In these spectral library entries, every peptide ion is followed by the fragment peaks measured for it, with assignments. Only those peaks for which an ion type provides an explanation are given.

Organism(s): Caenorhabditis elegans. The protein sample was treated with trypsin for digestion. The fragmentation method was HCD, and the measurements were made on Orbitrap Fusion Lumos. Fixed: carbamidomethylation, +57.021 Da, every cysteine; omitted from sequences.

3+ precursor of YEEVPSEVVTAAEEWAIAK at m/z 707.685
1089.564 [824] [y_10]
1032.502 [94] [b_9]
988.515 [621] [y_9]
933.423 [566] [b_8]
917.477 [1000] [y_8]
915.408 [68] [b_8-H2O]
846.440 [517] [y_7]
834.356 [739] [b_7]
816.347 [240] [b_7-H2O]
791.908 [66] [y_15-H2O++]
717.397 [327] [y_6]
705.313 [108] [b_6]
687.302 [98] [b_6-H2O]
613.322 [124] [PSEVVT internal]
588.355 [318] [y_5]
521.228 [533] [b_4]
516.211 [171] [AEEW internal]
512.274 [268] [PSEVV internal]
493.233 [132] [a_4]
422.158 [628] [b_3]
413.205 [668] [EVPS internal]
402.274 [246] [y_4]
387.168 [110] [EWA internal]
358.161 [89] [EEV internal]
331.235 [231] [y_3]
326.175 [70] [EVP internal]
314.137 [373] [PSE internal]
296.124 [143] [PSE-H2O internal]
293.115 [595] [b_2]
265.120 [434] [a_2]
259.094 [103] [EE internal]
218.151 [357] [y_2]
201.125 [139] [y_2-NH3]
173.093 [151] [TA internal]
159.092 [152] [W immonium]
147.113 [147] [y_1]
145.098 [83] [TA-CO internal]
136.076 [217] [Y immonium]
129.102 [111] [y_1-H2O]
Match probability: 99%

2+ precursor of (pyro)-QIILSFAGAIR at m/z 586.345
834.490 [473] [y_8]
721.403 [1000] [y_7]
634.368 [443] [y_6]
487.302 [342] [y_5]
416.264 [176] [y_4]
338.207 [313] [b_3]
175.119 [134] [y_1]
120.081 [160] [F immonium]
Match probability: 99%

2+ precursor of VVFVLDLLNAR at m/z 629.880
1060.621 [882] [y_9]
913.552 [366] [y_8]
814.482 [1000] [y_7]
701.397 [542] [y_6]
586.372 [321] [y_5]
473.286 [140] [y_4]
445.284 [51] [b_4]
346.215 [331] [b_3]
247.145 [192] [VF internal]
219.150 [266] [VF-CO internal]
199.145 [385] [b_2]
175.119 [122] [y_1]
171.150 [390] [a_2]
120.081 [133] [F immonium]
Match probability: 99%